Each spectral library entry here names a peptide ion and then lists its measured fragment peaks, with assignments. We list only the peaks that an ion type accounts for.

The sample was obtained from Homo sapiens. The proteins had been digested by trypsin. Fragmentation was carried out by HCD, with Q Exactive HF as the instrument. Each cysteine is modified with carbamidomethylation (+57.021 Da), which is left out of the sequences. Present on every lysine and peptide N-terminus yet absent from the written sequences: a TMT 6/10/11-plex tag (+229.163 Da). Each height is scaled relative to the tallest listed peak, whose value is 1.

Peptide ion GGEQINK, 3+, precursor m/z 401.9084
230.170 -> 1.000 = whole tag
259.196 -> 0.045 = a1
287.191 -> 0.116 = b1
316.218 -> 0.119 = a2
344.213 -> 0.537 = b2
359.249 -> 0.039 = y1-NH3
376.276 -> 0.761 = y1
445.261 -> 0.500 = a3
455.245 -> 0.078 = b3-H2O
472.310 -> 0.023 = y2-H2O
473.256 -> 0.995 = b3
473.291 -> 0.210 = y2-NH3
490.318 -> 0.862 = y2
573.319 -> 0.367 = a4
583.304 -> 0.167 = b4-H2O
584.286 -> 0.022 = b4-NH3
601.314 -> 0.592 = b4
603.403 -> 0.077 = y3
Certainty: 98%